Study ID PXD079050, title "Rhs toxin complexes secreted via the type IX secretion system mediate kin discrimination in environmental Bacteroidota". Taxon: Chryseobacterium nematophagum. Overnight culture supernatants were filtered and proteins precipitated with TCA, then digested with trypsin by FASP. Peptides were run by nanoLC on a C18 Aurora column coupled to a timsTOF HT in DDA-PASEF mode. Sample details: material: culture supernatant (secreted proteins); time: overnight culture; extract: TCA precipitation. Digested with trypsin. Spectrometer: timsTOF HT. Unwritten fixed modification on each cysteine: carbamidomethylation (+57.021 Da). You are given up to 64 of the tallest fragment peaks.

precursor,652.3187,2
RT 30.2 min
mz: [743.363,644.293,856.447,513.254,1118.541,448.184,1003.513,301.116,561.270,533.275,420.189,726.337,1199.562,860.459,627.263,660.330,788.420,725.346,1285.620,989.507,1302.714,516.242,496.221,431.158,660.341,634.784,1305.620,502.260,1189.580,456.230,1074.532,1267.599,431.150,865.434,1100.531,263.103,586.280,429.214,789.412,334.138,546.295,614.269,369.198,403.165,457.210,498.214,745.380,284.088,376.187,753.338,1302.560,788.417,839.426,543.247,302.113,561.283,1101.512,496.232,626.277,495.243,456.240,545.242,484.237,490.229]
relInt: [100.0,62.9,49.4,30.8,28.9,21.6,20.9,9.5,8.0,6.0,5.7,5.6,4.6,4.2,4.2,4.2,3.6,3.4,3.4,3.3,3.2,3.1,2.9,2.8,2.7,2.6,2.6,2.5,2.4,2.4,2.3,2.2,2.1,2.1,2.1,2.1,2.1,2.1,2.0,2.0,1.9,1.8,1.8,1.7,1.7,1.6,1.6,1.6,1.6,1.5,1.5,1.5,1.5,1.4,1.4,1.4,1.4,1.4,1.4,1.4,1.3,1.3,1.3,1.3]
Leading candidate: NADFIVMGSHGR 99%
Formula: C55H86N18O17S; Theoretical neutral mass: 1302.6139 Da; Precursor error: +6.9 ppm; Matched intensity: 85%; Bond coverage: 9 of 11
Interpreted peaks:
y(3)	369.20
y(4)	456.23
y(5)	513.25
y(6)	644.29
y(7)	743.36
y(8)	856.45
y(9)	1003.51
y(9)++	502.26
y(10)	1118.54
y(11)	1189.58
b(3)	301.12
b(4)	448.18
b(5)	561.27
b(6)	660.33
y(5)-H2O	495.24
y(5)-NH3	496.22
y(6)-H2O	626.28
y(6)-NH3	627.26
y(7)-H2O	725.35
y(7)-NH3	726.34
y(8)-NH3	839.43
y(10)-H2O	1100.53
y(10)-NH3	1101.51
y(11)-H2O++	586.28
b(3)-NH3	284.09
b(4)-NH3	431.16
a(4)	420.19
a(5)	533.28
int(DF)	263.10
int(ADF)	334.14
int(DFI)	376.19